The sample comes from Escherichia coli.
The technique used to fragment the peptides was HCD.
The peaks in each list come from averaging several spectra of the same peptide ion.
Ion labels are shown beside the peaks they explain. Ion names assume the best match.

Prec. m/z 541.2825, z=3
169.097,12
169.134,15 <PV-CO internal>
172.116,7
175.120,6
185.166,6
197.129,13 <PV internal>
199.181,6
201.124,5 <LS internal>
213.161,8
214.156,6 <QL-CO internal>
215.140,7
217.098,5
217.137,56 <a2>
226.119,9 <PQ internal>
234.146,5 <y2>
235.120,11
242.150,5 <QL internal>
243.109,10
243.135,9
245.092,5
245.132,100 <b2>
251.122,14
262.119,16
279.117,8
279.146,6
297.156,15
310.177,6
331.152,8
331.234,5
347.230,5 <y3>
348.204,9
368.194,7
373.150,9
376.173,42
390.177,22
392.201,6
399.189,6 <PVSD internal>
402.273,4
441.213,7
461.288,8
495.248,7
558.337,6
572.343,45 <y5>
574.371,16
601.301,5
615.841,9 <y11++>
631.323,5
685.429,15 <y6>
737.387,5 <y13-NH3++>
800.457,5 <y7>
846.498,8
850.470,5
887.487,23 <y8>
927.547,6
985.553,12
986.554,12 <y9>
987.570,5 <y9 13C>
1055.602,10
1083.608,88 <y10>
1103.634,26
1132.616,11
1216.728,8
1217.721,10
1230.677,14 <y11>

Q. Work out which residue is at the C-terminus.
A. Lysine, symbol K.

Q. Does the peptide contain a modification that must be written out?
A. Yep: oxidation on M3.

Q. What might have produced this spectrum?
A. MLM[+15.9949]FPVSDLPQLSK
Confidence in the match: good, 90%
Close rivals: M[+15.9949]LMFPVSDLPQLSK [speculative, 5%]
Same sequence; the site is what is uncertain.

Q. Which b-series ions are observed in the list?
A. b2.

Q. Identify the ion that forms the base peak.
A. The peak at m/z 245.132 is b2: the first 2 residues (ML), charge 1+.

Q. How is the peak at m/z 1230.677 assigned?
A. m/z 1230.677 = y11; the last 11 residues (FPVSDLPQLSK), charge 1+.